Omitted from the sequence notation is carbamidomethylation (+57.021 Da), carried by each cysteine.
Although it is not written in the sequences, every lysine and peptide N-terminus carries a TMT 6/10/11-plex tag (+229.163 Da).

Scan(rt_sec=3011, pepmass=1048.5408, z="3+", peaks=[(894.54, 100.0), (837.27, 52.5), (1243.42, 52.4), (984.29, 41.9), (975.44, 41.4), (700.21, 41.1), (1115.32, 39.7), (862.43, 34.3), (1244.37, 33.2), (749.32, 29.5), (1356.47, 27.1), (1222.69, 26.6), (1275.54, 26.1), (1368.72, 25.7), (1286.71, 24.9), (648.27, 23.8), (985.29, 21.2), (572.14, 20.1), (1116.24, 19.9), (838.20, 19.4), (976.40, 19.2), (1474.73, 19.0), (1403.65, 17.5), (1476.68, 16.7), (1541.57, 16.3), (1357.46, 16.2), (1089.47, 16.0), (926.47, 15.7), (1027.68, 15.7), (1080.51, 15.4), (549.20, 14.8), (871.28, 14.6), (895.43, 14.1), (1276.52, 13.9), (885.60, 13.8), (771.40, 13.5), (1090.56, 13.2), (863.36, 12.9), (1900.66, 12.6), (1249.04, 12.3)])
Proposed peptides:
#1 TAFVTLLNGEQAQNAIQMFHQYSFR: 99%
Mods: only the fixed ones
Elemental formula: C139[13C]4H216N37[15N]O40S
Error: +4.6 ppm
Cleavages seen: 17 of 24
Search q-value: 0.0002
Protein's organism: Homo sapiens
Observed mass: 3142.601 Da
Residues the ladder does not order: T1-F3, G9-E10, N14-A15, Y22-R25
Peak identities: y4 at 572.14, y5 at 700.21, y6 at 837.27, y7 at 984.29, y8 at 1115.32, y9 at 1243.42, y10 at 1356.47, y12 at 1541.57, y12(2+) at 771.40, y14(2+) at 871.28, y17(2+) at 1027.68, y21(2+) at 1249.04, b3 at 549.20, b4 at 648.27, b5 at 749.32, b6 at 862.43, b7 at 975.44, b8 at 1089.47, b10 at 1275.54, b11 at 1403.65, b12 at 1474.73, b15(2+) at 894.54, b18(2+) at 1080.51, b20(2+) at 1222.69, b21(2+) at 1286.71, b15-18(2+) at 885.60, b24-17(2+) or b24-18(2+) at 1476.68, y6 iso1 at 838.20, b6 iso1 at 863.36, b7 iso1 at 976.40, y7 iso1 at 985.29, b8 iso1 at 1090.56, y8 iso1 at 1116.24, y9 iso1 at 1244.37, b10 iso1 at 1276.52, y10 iso1 at 1357.46

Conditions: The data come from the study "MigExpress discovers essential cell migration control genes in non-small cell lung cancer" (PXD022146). Species sampled: Homo sapiens. Conditions of this sample: material: cultured cells (cell lysate); medium: RPMI with 10% FBS. enzyme=trypsin. Acquisition details: instrument Orbitrap Fusion Lumos, fragmentation CID. Fragments were measured at unit resolution, so match them within 0.5 m/z.